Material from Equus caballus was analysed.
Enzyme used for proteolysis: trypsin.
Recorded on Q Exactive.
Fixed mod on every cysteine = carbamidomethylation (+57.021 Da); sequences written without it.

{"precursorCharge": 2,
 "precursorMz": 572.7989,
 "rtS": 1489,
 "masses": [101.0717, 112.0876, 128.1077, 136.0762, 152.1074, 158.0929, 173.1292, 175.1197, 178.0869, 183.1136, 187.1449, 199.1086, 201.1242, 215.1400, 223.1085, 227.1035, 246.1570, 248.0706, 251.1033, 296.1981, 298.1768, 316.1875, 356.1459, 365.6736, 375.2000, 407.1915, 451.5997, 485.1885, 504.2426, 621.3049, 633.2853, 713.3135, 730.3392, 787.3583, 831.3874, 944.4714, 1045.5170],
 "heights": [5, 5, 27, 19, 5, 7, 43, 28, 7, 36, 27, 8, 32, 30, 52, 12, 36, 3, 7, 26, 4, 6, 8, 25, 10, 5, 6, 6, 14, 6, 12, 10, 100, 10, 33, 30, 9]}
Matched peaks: 175.1197 = y(1) +R; 246.1570 = y(2) +A; 375.2000 = y(3) +E; 504.2426 = y(4) +E; 633.2853 = y(5) +E; 730.3392 = y(6) +P; 365.6736 = y(6)²⁺; 831.3874 = y(7) +T; 944.4714 = y(8) +L; 1045.5170 = y(9) +T; 201.1242 = b(2) +VT; 158.0929 = y(1)-NH3; 713.3135 = y(6)-NH3; 407.1915 = y(7)-H2O²⁺; 183.1136 = b(2)-H2O; 296.1981 = b(3)-H2O; 173.1292 = a(2); 187.1449 = int. TL-CO; 199.1086 = int. TP; 215.1400 = int. TL; 227.1035 = int. PE; 298.1768 = int. TLT-H2O; 316.1875 = int. TLT; 356.1459 = int. PEE; 485.1885 = int. PEEE; 112.0876 = imm R-NH3
Best candidate: VTLTPEEEAR
P(correct): 99%
Theoretical neutral mass: 1143.5772 Da
Mass error: +5.3 ppm
Backbone bonds with an ion: 9 of 9